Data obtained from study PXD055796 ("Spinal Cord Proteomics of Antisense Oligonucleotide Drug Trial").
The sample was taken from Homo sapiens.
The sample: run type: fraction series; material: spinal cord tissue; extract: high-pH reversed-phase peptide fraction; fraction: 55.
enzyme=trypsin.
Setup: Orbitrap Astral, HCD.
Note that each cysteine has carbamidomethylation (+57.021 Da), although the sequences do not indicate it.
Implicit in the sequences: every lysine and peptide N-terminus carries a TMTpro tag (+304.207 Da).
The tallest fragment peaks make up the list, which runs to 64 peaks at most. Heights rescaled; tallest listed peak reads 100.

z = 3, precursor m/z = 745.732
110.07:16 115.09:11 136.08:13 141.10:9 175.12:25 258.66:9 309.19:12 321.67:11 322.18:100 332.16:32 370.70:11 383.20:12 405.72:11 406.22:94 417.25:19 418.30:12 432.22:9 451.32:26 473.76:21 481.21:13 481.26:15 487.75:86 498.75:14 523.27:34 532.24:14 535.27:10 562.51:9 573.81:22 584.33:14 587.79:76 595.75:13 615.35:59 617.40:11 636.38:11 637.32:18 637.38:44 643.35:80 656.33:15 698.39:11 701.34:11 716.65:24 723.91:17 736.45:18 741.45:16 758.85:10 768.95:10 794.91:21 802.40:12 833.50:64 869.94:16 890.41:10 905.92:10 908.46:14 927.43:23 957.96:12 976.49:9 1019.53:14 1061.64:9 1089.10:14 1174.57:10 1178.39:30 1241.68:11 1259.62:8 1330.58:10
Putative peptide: GSGHPAYAEVEPVGEK
Confidence: 0.99
Other possibilities: none close
Mods: only the fixed ones; Molecular formula: C87[13C]14H157N21[15N]4O31; Matched intensity: 57%; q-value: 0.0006; Protein: Plexin domain-containing protein 2 (PLXDC2, Q6UX71); Protein positions: 505-520
Fragment ions: 451.32 -> y1 | 637.38 -> y3 | 736.45 -> y4 | 833.50 -> y5 | 417.25 -> y5^2 | 643.35 -> b4 | 322.18 -> b4^2 | 370.70 -> b5^2 | 406.22 -> b6^2 | 487.75 -> b7^2 | 523.27 -> b8^2 | 1174.57 -> b9 | 587.79 -> b9^2 | 637.32 -> b10^2 | 615.35 -> a4 | 332.16 -> internal-PAY | 532.24 -> internal-PAYAE | 110.07 -> H immonium | 136.08 -> Y immonium